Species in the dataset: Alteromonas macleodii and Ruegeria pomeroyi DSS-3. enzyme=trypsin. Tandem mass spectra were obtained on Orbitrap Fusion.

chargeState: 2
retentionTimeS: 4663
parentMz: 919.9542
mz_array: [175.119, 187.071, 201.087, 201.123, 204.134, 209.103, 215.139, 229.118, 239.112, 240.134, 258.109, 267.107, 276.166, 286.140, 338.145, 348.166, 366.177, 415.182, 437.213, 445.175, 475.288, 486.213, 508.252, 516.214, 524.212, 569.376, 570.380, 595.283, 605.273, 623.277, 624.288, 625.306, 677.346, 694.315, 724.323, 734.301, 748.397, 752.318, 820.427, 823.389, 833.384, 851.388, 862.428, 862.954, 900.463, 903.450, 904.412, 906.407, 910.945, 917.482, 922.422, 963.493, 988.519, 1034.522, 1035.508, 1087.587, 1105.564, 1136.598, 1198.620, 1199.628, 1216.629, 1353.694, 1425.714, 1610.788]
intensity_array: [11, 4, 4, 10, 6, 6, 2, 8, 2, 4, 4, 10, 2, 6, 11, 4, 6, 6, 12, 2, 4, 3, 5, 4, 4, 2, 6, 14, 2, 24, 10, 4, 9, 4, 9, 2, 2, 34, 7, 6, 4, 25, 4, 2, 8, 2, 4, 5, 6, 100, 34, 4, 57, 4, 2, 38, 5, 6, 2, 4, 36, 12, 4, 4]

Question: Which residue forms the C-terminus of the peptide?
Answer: Arginine, R.

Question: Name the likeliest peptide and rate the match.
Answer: DLGEAHEVAPPVSNFTR
P(correct): 99%

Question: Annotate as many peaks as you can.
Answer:
y1+ 175.119
y2+ 276.166
y7+ 820.427
y8+ 917.482
y9+ 988.519
y10+ 1087.587
y11+ 1216.629
y12+ 1353.694
y12++ 677.346
y15+ 1610.788
b2+ 229.118
b3+ 286.140
b4+ 415.182
b5+ 486.213
b6+ 623.277
b7+ 752.318
b8+ 851.388
b9+ 922.422
y8-NH3+ 900.463
y11-H2O+ 1198.620
b8-H2O+ 833.384
b9-H2O+ 904.412
a2+ 201.123
a6+ 595.283
a7+ 724.323
a8+ 823.389
precursor-H2O++ 910.945
int GE 187.071
int EA 201.087
int AH 209.103
int HE-CO 239.112
int GEA 258.109
int HE 267.107
int EAH 338.145
int HEV-H2O 348.166
int HEV 366.177
int AHEV 437.213

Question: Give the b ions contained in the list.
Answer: b2, b3, b4, b5, b6, b7, b8 and b9.

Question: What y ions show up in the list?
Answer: y1, y2, y7, y8, y9, y10, y11, y12 and y15.

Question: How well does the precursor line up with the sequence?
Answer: Calc. m/z 919.9552, error -1.1 ppm.

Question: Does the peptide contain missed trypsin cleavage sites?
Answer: No.